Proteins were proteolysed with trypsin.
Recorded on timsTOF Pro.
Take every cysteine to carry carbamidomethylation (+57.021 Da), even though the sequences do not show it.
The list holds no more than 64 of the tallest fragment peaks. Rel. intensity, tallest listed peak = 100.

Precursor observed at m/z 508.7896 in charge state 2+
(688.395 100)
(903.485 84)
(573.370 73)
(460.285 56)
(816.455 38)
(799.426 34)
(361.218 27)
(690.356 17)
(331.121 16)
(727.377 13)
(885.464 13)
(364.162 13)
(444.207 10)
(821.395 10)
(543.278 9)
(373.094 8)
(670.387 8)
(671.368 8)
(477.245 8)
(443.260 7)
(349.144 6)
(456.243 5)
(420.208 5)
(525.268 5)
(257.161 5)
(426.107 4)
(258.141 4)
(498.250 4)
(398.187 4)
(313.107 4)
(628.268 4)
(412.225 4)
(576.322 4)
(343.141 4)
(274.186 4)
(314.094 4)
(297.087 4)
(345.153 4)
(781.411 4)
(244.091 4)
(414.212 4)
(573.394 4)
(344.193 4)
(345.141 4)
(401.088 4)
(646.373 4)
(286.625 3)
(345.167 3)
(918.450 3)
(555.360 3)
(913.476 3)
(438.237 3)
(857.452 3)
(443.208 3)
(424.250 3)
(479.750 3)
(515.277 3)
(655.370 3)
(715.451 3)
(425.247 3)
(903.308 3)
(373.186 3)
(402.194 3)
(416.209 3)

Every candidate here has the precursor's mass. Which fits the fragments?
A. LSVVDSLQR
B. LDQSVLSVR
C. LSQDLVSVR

C. Matches among the b and y ions: 2 for A, 6 for B and 8 for C.

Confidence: confident
Annotated peaks:
- 688.395: y6
- 903.485: y8
- 573.370: y5
- 460.285: y4
- 816.455: y7
- 799.426: y7-17
- 361.218: y3
- 331.121: internal SQD
- 444.207: b4
- 670.387: y6-18
- 671.368: y6-17
- 443.260: y4-17
- 456.243: internal QDLV
- 257.161: y2-17
- 274.186: y2
- 244.091: internal QD
- 344.193: y3-17
- 555.360: y5-18
- 416.209: a4